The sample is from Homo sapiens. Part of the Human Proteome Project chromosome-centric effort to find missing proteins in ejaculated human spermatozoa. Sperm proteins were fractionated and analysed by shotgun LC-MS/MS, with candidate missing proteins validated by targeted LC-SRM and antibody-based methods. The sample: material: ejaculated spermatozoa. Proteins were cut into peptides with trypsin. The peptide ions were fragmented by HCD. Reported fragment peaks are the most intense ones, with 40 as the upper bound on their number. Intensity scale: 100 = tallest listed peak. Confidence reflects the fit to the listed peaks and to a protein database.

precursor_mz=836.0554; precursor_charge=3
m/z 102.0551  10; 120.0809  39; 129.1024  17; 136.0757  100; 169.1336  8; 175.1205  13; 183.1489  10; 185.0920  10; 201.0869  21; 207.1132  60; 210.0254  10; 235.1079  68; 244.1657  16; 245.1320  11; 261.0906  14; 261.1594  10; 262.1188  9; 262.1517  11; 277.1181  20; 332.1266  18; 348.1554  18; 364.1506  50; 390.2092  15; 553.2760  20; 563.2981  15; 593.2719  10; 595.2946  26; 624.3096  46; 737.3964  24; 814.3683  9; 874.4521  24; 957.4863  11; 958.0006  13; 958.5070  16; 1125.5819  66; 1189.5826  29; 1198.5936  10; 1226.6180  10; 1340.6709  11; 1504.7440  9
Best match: YAEMLFEAFNTPAM[Oxidation]HIAYQSR
Match confidence: very high
Elemental formula: C113H164N28O33S2
Theoretical neutral mass: 2505.1457 Da
Error: -0.5 ppm
Share of listed intensity explained: 84%
Backbone bonds with an ion: 10 of 20
Protein: Actin-like protein 7A (ACTL7A, Q9Y615)
Location: 183-203
Organism: Homo sapiens
Measured neutral mass: 2505.144 Da
Fragment ions: 136.0757 [imm. Y]; 235.1079 [b2]; 1125.5819 [y10-CH4SO]; 207.1132 [a2]; 364.1506 [b3]; 624.3096 [y5]; 120.0809 [imm. F]; 1189.5826 [y10]; 595.2946 [y10^2]; 737.3964 [y6]; 874.4521 [y7]; 201.0869 [internal-AE]; 277.1181 [internal-FE]; 553.2760 [y4]; 332.1266 [internal-AEM]; 348.1554 [internal-FEA]; 563.2981 [y10-CH4SO^2]; 390.2092 [y3]; 261.0906 [internal-EM]; 175.1205 [y1]; 1340.6709 [y12-CH4SO]; 957.4863 [y8-CH4SO]; 245.1320 [internal-ML]; 262.1517 [y2]; 102.0551 [imm. E]; 261.1594 [internal-LF]; 262.1188 [internal-FN]